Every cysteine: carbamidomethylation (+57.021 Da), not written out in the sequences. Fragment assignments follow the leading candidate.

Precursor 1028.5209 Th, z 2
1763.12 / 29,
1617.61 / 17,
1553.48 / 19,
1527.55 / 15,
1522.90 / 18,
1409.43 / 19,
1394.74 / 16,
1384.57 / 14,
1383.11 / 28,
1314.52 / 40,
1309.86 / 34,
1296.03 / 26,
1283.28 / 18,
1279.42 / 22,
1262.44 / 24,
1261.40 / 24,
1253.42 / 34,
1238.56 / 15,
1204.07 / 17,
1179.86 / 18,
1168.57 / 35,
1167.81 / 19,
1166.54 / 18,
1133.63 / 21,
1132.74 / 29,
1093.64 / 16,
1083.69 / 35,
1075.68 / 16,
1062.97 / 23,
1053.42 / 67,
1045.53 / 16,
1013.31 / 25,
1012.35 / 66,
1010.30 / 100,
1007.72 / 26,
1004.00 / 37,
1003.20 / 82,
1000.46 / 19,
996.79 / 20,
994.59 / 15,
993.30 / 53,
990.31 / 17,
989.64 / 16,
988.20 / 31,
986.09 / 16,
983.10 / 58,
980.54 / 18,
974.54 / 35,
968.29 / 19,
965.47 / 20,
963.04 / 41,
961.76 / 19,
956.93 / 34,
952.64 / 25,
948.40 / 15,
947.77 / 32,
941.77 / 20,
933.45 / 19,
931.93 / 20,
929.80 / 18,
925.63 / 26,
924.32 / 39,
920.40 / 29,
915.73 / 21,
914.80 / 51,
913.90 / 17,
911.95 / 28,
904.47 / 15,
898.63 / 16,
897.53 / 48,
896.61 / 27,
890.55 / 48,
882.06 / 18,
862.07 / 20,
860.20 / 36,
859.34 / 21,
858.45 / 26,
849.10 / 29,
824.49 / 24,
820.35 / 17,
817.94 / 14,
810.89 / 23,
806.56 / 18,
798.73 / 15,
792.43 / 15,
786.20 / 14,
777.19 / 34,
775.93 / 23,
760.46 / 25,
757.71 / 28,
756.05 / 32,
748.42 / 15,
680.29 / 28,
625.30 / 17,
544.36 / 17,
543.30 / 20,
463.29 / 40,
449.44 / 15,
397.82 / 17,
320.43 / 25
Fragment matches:
463.29  b4
777.19  b8
890.55  b9
924.32  y8
993.30  y18++
1053.42  y9
1166.54  y10
1279.42  y11
1394.74  y12
1522.90  y14
Ranking:
  AYLDAGADILETNTFNATR: 99%
Elemental formula: C89H138N24O32 | Calculated monoisotopic mass: 2054.9909 Da | Mass error: +17.7 ppm | Matched intensity: 13% | Bond coverage: 8 of 18 | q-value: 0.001 | Neutral mass: 2055.027 Da

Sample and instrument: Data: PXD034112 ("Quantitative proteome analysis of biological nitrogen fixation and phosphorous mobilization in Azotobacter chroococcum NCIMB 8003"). Experimental condition: organism: Azotobacter chroococcum; strain: NCIMB 8003; material: cells. Protease used: trypsin. Fragment spectra were generated by CID and measured on Orbitrap Fusion. Fragment m/z values are accurate only to about 0.5.